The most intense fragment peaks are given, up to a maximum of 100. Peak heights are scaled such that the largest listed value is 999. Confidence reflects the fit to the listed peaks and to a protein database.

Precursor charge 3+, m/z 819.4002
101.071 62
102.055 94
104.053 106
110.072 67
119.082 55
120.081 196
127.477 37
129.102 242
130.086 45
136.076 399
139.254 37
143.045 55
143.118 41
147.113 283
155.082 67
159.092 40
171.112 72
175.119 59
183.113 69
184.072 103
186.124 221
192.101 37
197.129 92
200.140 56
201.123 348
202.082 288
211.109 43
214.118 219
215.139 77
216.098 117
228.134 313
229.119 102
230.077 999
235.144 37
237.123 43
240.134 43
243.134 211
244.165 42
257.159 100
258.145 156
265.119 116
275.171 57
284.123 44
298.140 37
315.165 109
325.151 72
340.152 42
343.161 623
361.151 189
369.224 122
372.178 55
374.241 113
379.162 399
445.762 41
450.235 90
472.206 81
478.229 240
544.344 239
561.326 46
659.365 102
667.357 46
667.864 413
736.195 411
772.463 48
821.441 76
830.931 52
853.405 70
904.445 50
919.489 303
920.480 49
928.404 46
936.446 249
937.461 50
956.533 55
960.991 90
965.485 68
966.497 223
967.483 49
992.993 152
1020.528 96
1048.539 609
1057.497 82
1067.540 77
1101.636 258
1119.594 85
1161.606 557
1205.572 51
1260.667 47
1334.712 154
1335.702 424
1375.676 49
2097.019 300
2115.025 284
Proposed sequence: NDIELEELDEHVTM[+15.9949]LDGLVQK
Probability: 0.99
Next best: none close
Modified residues: oxidation on M14
Molecular formula: C104H170N26O40S
Calculated mass: 2455.1788 Da
Protein: Flagellar attachment zone protein 1 conserved domain-containing protein (TB927.1.4310, Q4GYE7)
Protein positions: 1400-1420
Species: Trypanosoma brucei
Assigned peaks: 101.071 imm. Q; 102.055 imm. E; 104.053 imm. M; 110.072 imm. H; 129.102 y1-H2O; 130.086 y1-NH3; 147.113 y1; 202.082 a2; 230.077 b2; 244.165 y4++; 257.159 y2-H2O; 258.145 y2-NH3; 275.171 y2; 315.165 a3; 325.151 b3-H2O; 343.161 b3; 372.178 int. ELE; 374.241 y3; 472.206 b4; 544.344 y5; 659.365 y6; 772.463 y7; 919.489 y8; 936.446 y16++; 992.993 y17++; 1020.528 y9; 1119.594 y10; 2097.019 y18-NH3

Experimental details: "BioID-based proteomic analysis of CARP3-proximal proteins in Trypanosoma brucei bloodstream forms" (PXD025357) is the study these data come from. This sample is of Trypanosoma brucei origin. Sample conditions: material: cells; time: bloodstream form. Protease used: trypsin. Source instrument: Q Exactive. These are deconvoluted peaks, so an ion of higher charge, the precursor included, can appear at its 1+ m/z.